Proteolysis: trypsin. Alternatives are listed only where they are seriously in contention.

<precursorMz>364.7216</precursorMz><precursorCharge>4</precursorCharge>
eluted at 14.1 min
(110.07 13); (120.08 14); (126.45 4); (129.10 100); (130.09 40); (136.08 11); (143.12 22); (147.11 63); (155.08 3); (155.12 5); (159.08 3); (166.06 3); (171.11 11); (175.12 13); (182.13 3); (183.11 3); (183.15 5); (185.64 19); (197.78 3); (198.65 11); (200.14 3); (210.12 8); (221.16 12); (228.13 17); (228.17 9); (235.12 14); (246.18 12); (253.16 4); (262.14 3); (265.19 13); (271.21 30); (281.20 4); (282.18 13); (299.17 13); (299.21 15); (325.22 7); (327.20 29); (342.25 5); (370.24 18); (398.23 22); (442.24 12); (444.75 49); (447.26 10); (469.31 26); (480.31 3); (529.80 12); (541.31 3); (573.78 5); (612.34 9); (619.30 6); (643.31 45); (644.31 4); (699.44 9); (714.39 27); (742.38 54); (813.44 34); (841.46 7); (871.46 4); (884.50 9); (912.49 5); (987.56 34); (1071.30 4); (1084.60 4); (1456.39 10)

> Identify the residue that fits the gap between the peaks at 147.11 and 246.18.
They sit 99.07 apart, and that matches valine (V) (residue mass 99.07).

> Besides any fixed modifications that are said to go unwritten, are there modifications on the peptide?
No.

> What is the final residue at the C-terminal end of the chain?
K, that is, lysine.

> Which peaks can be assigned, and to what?
| m/z | ion |
|---|---|
| 147.11 | y(1) |
| 246.18 | y(2) |
| 447.26 | y(4) |
| 619.30 | y(6) |
| 444.75 | y(8) 2+ |
| 987.56 | y(9) |
| 529.80 | y(10) 2+ |
| 228.17 | b(2) |
| 299.21 | b(3) |
| 469.31 | b(5) |
| 129.10 | y(1)-H2O |
| 130.09 | y(1)-NH3 |
| 871.46 | y(8)-NH3 |
| 281.20 | b(3)-H2O |
| 282.18 | b(3)-NH3 |
| 271.21 | a(3) |
| 370.24 | internal-KAVA |
| 442.24 | internal-LRGD |

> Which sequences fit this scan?
1) VKAVAVLRGDSNVK - firm

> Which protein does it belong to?
Superoxide dismutase [Cu-Zn] (SMACR_05035, A0A8S9A5J0), residues 2 to 15.

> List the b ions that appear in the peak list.
b2, b3 and b5.